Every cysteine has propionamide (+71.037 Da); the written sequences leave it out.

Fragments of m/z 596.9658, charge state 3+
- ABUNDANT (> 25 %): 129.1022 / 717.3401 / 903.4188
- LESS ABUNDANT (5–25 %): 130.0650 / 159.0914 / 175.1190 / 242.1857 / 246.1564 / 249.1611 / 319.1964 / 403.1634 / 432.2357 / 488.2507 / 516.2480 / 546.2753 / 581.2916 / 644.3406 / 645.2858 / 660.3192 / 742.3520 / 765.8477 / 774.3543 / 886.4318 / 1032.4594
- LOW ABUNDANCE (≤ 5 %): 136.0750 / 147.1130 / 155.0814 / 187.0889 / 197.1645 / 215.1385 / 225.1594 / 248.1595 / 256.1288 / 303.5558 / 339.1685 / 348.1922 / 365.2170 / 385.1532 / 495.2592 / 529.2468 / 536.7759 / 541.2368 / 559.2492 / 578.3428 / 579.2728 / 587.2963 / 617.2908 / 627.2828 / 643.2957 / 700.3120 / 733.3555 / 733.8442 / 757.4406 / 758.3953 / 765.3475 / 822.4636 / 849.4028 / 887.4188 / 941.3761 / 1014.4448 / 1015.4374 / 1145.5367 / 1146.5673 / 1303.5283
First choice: LKPGTM(ox)IEWGNNWAR (prob. 99%)
Molecular formula: C80H121N23O22S; Mass error: -1.2 ppm; Matched intensity: 59%; Cleavages seen: 11 of 14; Source protein: Nipsnap homolog 1 (NIPSNAP1, A0A3Q1N363); Protein positions: 272-286; Order taken from the database: L1-K2, P3-T5
What each peak is: 903.4188 y7, 717.3401 y6, 159.0914 immonium W, 242.1857 b2, 774.3543 y13^2, 645.2858 int(PGTM(ox)IE), 660.3192 y5, 1032.4594 y8, 403.1634 int(PGTM(ox)), 432.2357 y3, 516.2480 int(PGTM(ox)I), 546.2753 y4, 175.1190 y1, 246.1564 y2, 742.3520 y13-CH4SO^2, 644.3406 b6, 249.1611 b5^2, 765.8477 y13-NH3^2, 765.3475 y13-H2O^2, 700.3120 y6-NH3, 1145.5367 y9, 1015.4374 y8-NH3, 155.0814 int(PG), 256.1288 int(PGT), 225.1594 b2-NH3, 643.2957 y5-NH3, 822.4636 b8-CH4SO, 1014.4448 y8-H2O, 529.2468 y4-NH3, 536.7759 b9^2

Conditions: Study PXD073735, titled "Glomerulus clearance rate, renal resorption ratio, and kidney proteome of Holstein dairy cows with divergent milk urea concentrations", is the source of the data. The sample analysed here came from Bos taurus. Sample details: strain: German Holstein; material: kidney cortex and medulla; medium: total mixed ration, 15% crude protein. Digestion protease: trypsin. Instrument | Q Exactive HF.